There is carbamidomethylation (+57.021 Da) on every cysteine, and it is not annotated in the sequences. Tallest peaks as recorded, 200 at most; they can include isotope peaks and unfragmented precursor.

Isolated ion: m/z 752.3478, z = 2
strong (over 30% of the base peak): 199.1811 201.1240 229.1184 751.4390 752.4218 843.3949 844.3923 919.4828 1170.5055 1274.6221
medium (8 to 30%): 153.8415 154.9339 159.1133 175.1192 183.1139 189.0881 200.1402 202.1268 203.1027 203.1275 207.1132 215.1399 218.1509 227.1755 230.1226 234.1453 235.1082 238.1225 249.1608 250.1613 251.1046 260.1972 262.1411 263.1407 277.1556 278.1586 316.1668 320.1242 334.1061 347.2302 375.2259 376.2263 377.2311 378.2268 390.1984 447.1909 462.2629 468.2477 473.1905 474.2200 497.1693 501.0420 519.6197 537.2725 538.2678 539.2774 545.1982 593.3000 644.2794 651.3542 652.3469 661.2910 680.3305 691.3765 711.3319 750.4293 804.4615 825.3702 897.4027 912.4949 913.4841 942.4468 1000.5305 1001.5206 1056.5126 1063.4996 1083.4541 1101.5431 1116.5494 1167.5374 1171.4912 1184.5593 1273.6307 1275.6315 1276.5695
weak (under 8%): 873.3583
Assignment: DGFQNVYSMDISK (very high, 99%)
Modifications: none
Calculated monoisotopic mass: 1502.6711 Da
Precursor mass error: +6.6 ppm
Share of listed intensity explained: 21%
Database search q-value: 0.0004
Residues whose order the peaks leave open: D1-F3, S12-K13
Matched peaks:
m/z 234.1453: y2
m/z 320.1242: b3
m/z 334.1061: int(SMD)
m/z 347.2302: y3
m/z 447.1909: int(SMDI)
m/z 462.2629: y4
m/z 497.1693: int(YSMD)
m/z 545.1982: b5-NH3
m/z 593.3000: y5
m/z 644.2794: b6-NH3
m/z 661.2910: b6
m/z 680.3305: y6
m/z 825.3702: y7-H2O
m/z 843.3949: y7
m/z 844.3923: y7 M+1
m/z 942.4468: y8
m/z 1056.5126: y9
m/z 1167.5374: y10-NH3
m/z 1184.5593: y10

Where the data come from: Recorded for this sample: organism: Plasmodium falciparum; strain: NF54; extract: streptavidin pull-down of biotinylated proteins; method: nanoLC-MS/MS Orbitrap Exploris 480 DDA positive mode. Proteins were proteolysed with trypsin. The data were collected using HCD fragmentation.